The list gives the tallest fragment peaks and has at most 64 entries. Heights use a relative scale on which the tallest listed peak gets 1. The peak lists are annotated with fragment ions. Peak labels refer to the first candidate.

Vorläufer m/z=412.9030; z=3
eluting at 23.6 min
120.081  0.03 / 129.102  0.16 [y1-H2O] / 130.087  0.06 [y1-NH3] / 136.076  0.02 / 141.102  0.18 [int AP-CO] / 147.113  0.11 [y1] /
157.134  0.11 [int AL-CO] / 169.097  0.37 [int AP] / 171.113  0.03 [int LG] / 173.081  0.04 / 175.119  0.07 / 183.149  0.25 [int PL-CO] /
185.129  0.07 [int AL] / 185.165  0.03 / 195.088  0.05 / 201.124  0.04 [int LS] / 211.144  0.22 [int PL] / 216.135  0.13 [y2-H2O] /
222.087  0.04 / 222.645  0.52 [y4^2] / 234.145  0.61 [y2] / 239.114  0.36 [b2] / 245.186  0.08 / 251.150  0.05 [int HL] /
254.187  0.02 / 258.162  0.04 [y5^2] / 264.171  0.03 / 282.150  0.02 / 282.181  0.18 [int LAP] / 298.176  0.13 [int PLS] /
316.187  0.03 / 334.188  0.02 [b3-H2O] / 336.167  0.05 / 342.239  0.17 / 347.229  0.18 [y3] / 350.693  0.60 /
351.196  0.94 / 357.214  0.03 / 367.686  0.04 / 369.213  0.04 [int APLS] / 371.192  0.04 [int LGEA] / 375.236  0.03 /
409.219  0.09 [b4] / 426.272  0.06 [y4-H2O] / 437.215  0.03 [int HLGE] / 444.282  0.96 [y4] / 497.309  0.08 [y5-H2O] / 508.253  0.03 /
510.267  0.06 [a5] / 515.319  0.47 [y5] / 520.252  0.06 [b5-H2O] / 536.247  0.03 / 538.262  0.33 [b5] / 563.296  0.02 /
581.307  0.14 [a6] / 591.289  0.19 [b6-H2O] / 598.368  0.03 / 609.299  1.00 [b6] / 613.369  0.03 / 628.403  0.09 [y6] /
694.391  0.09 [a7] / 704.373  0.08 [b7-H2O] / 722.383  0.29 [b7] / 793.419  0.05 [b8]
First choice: THLGEALAPLSK
Conf.: confident
Modifications: none; Elemental formula: C55H93N15O17; Monoisotopic mass: 1235.6874 Da; Mass error: -0.2 ppm; Bonds covered: 9 of 11; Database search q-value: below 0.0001; Protein match: Neurosecretory protein VGF (VGF, O15240); Observed mass: 1235.687 Da

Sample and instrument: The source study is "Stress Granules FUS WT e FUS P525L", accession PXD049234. The material is from Homo sapiens. Experimental condition: material: stress granule immunoprecipitate; genotype: FUS P525L; treatment: anti-GFP pull-down (GFP-G3BP1); stress: sodium arsenite 0.5 mM. Cleavage enzyme: trypsin. Tandem mass spectra were obtained on Orbitrap Exploris 480 by means of HCD fragmentation.